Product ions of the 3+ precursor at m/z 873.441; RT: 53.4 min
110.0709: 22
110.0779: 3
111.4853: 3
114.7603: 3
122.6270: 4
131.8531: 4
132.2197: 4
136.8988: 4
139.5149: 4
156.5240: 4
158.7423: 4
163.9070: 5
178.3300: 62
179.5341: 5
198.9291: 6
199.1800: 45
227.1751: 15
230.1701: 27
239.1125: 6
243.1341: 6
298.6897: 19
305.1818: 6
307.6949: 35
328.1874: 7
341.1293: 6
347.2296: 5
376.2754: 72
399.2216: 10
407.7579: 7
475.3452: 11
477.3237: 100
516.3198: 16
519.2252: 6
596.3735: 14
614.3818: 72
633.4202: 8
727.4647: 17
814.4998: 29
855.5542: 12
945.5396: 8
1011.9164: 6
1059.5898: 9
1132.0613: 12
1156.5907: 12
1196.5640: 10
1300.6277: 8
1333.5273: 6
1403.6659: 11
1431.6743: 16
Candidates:
* LLEGEESRLESGMQNMSIHTK[TMT6plex] | 99%
Share of listed intensity explained: 71%
Bond coverage: 12 of 20
Organism: Homo sapiens
Order taken from the database: G4-E10, S11-G12
Identified fragments: y2 = 477.3237, y1 = 376.2754, y3 = 614.3818, a2 = 199.1800, y3^2 = 307.6949, y5 = 814.4998, whole tag = 230.1701, imm H = 110.0709, y3-18^2 = 298.6897, y4 = 727.4647, b13 = 1431.6743, b2 = 227.1751, y3-18 = 596.3735, b10 = 1156.5907, y18^2 = 1132.0613, y19^2 = 1196.5640, y7 = 1059.5898, b12 = 1300.6277, y6 = 945.5396, y5^2 = 407.7579, int LE = 243.1341, int HT = 239.1125

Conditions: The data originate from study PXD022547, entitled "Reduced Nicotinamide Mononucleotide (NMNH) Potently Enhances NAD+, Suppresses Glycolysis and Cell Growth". The sample under study is from Homo sapiens. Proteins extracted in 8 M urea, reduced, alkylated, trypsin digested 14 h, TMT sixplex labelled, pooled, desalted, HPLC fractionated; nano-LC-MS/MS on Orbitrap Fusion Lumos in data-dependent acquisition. Sample conditions: material: cultured cells. The peptides come from proteins digested with trypsin. MS/MS on Orbitrap Fusion Lumos, fragmentation by HCD.